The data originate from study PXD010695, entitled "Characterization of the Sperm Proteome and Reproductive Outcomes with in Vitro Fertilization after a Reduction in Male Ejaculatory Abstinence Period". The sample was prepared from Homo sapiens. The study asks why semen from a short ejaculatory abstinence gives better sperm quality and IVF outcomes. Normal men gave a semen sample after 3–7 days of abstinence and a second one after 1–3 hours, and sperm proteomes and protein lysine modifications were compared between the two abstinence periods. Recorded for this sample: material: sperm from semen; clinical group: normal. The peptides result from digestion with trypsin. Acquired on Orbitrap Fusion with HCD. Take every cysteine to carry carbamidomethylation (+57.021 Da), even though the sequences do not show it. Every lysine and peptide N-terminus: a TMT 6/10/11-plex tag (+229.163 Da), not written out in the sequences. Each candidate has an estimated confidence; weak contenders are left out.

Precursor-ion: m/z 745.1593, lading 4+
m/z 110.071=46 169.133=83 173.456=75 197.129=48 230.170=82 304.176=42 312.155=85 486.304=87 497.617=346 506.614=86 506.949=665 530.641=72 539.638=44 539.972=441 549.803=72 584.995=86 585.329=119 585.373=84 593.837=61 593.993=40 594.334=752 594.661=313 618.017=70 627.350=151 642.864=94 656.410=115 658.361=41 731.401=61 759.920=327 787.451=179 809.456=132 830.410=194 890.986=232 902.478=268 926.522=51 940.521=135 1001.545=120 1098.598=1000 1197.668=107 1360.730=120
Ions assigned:
* 486.304 = y4
* 585.373 = y5
* 656.410 = y6
* 787.451 = y7
* 902.478 = y8
* 1001.545 = y9
* 1098.598 = y10
* 549.803 = y10^2+
* 1197.668 = y11
* 1360.730 = y12
* 658.361 = b4
* 830.410 = b6
* 594.334 = b7^2+
* 642.864 = b8^2+
* 759.920 = b10^2+
* 506.949 = b10^3+
* 809.456 = b11^2+
* 539.972 = b11^3+
* 890.986 = b12^2+
* 940.521 = b13^2+
* 627.350 = b13^3+
* 585.329 = b7-H2O^2+
* 169.133 = internal VP-CO
* 197.129 = internal VP
* 312.155 = internal PVD
* 110.071 = H immonium
* 230.170 = intact tag
Top hit: VAEEGDKPPHVYVPVDMAVTLPR 99%
PTMs: only the fixed ones
Precursor error: -2.3 ppm
Cleavages seen: 14 of 22
Protein's organism: Homo sapiens
Residues whose order the peaks leave open: V1-E4, G5-D6, P9-H10, T20-R23